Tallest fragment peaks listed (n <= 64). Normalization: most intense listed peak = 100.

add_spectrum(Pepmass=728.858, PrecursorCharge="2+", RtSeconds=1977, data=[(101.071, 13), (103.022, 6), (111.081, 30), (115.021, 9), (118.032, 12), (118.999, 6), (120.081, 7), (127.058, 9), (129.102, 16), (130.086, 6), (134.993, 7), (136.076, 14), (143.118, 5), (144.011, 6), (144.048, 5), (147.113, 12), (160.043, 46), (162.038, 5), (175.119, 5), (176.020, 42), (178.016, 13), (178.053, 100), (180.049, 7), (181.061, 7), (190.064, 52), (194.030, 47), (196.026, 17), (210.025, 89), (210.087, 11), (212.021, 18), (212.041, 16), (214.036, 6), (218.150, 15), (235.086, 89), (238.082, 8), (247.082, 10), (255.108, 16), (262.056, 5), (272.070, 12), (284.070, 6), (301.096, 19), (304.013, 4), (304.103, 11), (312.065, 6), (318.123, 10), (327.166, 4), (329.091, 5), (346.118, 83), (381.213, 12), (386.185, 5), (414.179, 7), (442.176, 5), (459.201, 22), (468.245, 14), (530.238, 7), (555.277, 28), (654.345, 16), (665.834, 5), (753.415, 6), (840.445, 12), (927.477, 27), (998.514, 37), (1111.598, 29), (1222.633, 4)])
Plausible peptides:
1. (cam)-C(cam)QLASSVVSSYAK: moderate, 65%
Precursor neutral mass: 1455.701 Da
Fragment assignments: b2 (346.118), a1 (190.064), y10 (998.514), y11 (1111.598), y5 (555.277), y9 (927.477), b3 (459.201), y6 (654.345), y1-18 (129.102), y2 (218.150), immonium Y (136.076), y4 (468.245), immonium Q (101.071), y1 (147.113), y8 (840.445), y3 (381.213), a2 (318.123), b4 (530.238), y1-17 (130.086), y7 (753.415), b2-17 (329.091), b3-17 (442.176), y12-17 (1222.633)

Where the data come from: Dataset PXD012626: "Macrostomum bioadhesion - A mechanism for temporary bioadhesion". The sample originates from Macrostomum lignano. Experimental condition: strain: DV1; material: adhesive footprints. Protease: trypsin. Instrument used: Q Exactive. Fragmentation used: HCD.